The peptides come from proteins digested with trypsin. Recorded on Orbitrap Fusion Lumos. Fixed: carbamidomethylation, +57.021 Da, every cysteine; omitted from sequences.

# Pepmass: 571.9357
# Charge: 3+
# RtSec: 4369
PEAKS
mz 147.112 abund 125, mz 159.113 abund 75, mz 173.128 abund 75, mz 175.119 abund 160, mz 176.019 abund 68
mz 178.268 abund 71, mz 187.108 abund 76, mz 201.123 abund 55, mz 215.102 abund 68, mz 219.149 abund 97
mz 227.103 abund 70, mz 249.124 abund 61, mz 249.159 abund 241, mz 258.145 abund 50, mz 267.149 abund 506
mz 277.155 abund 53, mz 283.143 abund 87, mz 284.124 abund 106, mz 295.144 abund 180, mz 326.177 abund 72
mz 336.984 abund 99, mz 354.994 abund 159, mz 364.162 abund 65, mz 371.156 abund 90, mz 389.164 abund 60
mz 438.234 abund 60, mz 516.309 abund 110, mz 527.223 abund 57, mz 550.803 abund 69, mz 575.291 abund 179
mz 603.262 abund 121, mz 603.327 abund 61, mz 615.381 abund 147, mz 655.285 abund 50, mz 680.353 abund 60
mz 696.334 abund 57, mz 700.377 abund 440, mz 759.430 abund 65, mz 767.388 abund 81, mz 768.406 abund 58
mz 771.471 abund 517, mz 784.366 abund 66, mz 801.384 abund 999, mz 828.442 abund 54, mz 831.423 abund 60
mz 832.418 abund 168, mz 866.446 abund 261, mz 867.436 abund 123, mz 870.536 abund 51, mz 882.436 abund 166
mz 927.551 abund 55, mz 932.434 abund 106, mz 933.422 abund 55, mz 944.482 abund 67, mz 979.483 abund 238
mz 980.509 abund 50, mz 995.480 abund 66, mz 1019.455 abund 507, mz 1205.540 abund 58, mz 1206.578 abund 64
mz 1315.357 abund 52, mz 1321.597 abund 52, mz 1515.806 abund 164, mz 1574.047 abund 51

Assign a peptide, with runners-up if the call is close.
FFVDSVSMPEHYQK, 99%

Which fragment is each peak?
y(1) = 147.11; y(3) = 438.23; y(4) = 575.29; y(6) = 801.38; y(7) = 932.43; y(8) = 1019.46; y(10) = 1205.54; b(2) = 295.14; y(2)-NH3 = 258.15; y(6)-NH3 = 784.37; a(2) = 267.15; int. PEH = 364.16; int. DSVS = 389.16; int. PEHY = 527.22; int. PEHYQ = 655.29

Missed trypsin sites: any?
No missed sites.

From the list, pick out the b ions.
b2.

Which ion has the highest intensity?
The ion y(6) gives the peak at m/z 801.384; it corresponds to the last 6 residues (PEHYQK), charge 1+.

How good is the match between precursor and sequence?
m/z calculated: 571.9362. Resulting error: -0.9 ppm.